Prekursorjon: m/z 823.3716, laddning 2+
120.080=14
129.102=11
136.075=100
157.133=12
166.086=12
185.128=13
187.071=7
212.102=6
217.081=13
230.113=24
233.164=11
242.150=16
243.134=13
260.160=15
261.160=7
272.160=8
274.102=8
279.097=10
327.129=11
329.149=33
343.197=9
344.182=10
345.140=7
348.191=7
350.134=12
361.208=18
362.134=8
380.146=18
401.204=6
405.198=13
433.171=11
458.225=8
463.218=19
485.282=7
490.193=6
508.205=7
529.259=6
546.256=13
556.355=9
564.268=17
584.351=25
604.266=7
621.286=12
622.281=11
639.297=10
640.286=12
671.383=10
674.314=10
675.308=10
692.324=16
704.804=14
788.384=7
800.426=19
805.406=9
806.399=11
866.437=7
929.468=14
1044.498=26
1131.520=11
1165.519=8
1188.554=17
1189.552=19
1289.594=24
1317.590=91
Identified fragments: y_1 +F 166.086 | y_2 +Y 329.149 | b_4 485.282 | b_5 +V 584.351 | b_6 +S 671.383 | b_7 +E 800.426 | b_8 +E 929.468 | b_9 +D 1044.498 | b_10 +S 1131.520 | b_11 +G 1188.554 | b_12 +E 1317.590 | a_5 556.355 | a_12 1289.594 | internal-SGE 274.102 | internal-GEY 350.134 | imm(F) 120.080 | imm(Y) 136.075 | b_11 13C 1189.552
ID: RITNVSEEDSGEYF
Posterior probability: 99%
Competing matches: none in contention
Formula: C70H104N18O28
Calculated monoisotopic mass: 1644.7267 Da
Error: +1.2 ppm
Bond coverage: 10 of 13
Measured neutral mass: 1644.729 Da

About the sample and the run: The sample under study is from Homo sapiens. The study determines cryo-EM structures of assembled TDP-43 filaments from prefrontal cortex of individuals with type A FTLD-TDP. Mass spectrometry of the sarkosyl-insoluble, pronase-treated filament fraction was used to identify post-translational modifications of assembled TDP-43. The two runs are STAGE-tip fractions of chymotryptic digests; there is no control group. The protein sample was treated with chymotrypsin for digestion. Acquired on Orbitrap Eclipse with HCD.